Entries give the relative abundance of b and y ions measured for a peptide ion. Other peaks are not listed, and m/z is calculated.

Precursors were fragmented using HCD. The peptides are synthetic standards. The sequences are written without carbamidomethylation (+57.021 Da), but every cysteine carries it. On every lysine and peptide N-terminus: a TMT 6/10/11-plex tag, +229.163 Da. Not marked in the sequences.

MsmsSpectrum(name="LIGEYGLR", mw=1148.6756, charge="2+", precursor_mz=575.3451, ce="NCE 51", mass_to_charge=np.array([175.119, 288.203, 343.254, 345.224, 456.338, 508.288, 513.360, 637.330, 642.402, 694.352, 805.466, 807.436, 862.487]), I=np.array([100, 7, 89, 9, 34, 29, 49, 2, 60, 8, 6, 6, 4]), ann=["y1", "y2", "b1", "y3", "b2", "y4", "b3", "y5", "b4", "y6", "b5", "y7", "b6"])

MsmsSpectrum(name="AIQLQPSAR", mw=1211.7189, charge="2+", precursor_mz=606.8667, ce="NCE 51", mass_to_charge=np.array([175.119, 246.156, 301.207, 333.188, 414.291, 430.241, 542.350, 558.299, 655.434, 671.383, 783.493, 799.442]), I=np.array([74, 8, 100, 3, 85, 29, 96, 3, 12, 4, 3, 2]), ann=["y1", "y2", "b1", "y3", "b2", "y4", "b3", "y5", "b4", "y6", "b5", "y7"])

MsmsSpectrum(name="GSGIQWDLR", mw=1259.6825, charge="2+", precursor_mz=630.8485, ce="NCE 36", mass_to_charge=np.array([175.119, 287.192, 288.203, 374.224, 403.230, 431.245, 544.329, 672.388, 858.467, 887.473, 973.494, 974.505, 1086.578]), I=np.array([20, 4, 100, 2, 1, 6, 14, 22, 4, 1, 51, 14, 3]), ann=["y1", "b1", "y2", "b2", "y3", "b3", "b4", "b5", "b6", "y7", "b7", "y8", "b8"])

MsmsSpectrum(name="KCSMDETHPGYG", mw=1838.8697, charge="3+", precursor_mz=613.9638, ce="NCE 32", mass_to_charge=np.array([239.103, 294.218, 296.124, 374.233, 393.177, 417.749, 530.236, 540.783, 587.428, 605.304, 631.283, 655.828, 724.357, 1080.558, 1209.601, 1310.648]), I=np.array([25, 2, 10, 2, 100, 2, 1, 29, 1, 30, 2, 53, 38, 2, 2, 6]), ann=["y2", "b1^2", "y3", "b2^2", "y4", "b3^2", "y5", "b5^2", "b1", "b6^2", "y6", "b7^2", "b8^2", "b5", "b6", "b7"])

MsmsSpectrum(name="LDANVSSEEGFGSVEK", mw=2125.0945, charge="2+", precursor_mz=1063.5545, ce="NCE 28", mass_to_charge=np.array([343.254, 376.276, 458.281, 505.318, 529.318, 604.387, 643.361, 691.419, 742.430, 748.440, 829.462, 916.494, 952.530, 1045.536, 1081.573, 1174.579, 1297.647, 1378.669, 1384.679, 1483.748, 1597.791, 1668.828]), I=np.array([25, 50, 100, 29, 20, 13, 31, 11, 46, 39, 23, 9, 54, 35, 20, 39, 17, 13, 51, 15, 8, 27]), ann=["b1", "y1", "b2", "y2", "b3", "y3", "b4", "y4", "b5", "y5", "b6", "b7", "y7", "b8", "y8", "b9", "y10", "b11", "y11", "y12", "y13", "y14"])